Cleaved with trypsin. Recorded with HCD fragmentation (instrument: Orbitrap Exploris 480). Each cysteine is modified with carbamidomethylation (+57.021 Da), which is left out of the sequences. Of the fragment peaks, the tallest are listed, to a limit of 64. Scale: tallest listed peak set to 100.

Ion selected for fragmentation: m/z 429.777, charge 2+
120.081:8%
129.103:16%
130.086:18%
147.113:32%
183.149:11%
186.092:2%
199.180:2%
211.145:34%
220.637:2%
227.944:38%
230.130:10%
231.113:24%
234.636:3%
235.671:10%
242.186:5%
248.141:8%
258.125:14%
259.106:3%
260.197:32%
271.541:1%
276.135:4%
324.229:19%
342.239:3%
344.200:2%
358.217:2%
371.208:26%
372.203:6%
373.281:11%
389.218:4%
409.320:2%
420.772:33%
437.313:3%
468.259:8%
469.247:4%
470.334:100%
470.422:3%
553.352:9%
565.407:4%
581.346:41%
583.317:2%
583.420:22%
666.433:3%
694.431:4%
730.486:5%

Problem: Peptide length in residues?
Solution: The peptide is 7 residues long.

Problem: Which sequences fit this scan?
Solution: QFLPLIK (prob. 99%)

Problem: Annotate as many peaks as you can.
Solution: 470.334 -> y4, 581.346 -> b5-H2O, 211.145 -> int(LP), 420.772 -> parent-H2O²⁺, 260.197 -> y2, 147.113 -> y1, 371.208 -> b3-H2O, 583.420 -> y5, 324.229 -> int(LPL), 130.086 -> y1-NH3, 129.103 -> y1-H2O, 258.125 -> b2-H2O, 183.149 -> int(LP-CO), 373.281 -> y3, 235.671 -> y4²⁺, 468.259 -> b4-H2O, 120.081 -> imm(F), 248.141 -> a2, 242.186 -> y2-H2O, 730.486 -> y6, 389.218 -> b3, 694.431 -> b6-H2O, 276.135 -> b2, 469.247 -> b4-NH3, 259.106 -> b2-NH3, 437.313 -> int(LPLI)

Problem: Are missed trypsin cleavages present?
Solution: No.

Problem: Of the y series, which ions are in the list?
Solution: y1, y2, y3, y4, y5 and y6.

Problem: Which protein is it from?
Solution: Fibrinogen alpha chain (Fga, A0AAX6Q9Q5, Heterocephalus glaber), residues 217 to 223; it is shared, with other genes numbering 1.